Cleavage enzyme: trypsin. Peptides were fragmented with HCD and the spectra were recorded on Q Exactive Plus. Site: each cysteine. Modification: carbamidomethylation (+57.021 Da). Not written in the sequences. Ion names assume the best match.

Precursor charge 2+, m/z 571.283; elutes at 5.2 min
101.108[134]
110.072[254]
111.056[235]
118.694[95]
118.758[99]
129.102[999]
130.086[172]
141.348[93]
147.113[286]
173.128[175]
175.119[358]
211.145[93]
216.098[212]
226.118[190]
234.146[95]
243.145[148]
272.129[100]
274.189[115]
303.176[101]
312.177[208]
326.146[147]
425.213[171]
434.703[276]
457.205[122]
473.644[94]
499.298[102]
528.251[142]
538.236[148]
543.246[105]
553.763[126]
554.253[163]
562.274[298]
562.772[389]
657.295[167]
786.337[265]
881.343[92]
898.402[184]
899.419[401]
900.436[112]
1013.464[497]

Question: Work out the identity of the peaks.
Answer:
| m/z | ion |
|---|---|
| 101.108 | a1 |
| 110.072 | H immonium |
| 175.119 | y1 |
| 226.118 | b2-NH3 |
| 243.145 | b2 |
| 312.177 | y2 |
| 528.251 | y4 |
| 562.274 | parent-H2O++ |
| 562.772 | parent-NH3++ |
| 657.295 | y5 |
| 786.337 | y6 |
| 899.419 | y7 |
| 1013.464 | y8 |

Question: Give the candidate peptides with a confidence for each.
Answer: KNLEESEHR - 0.99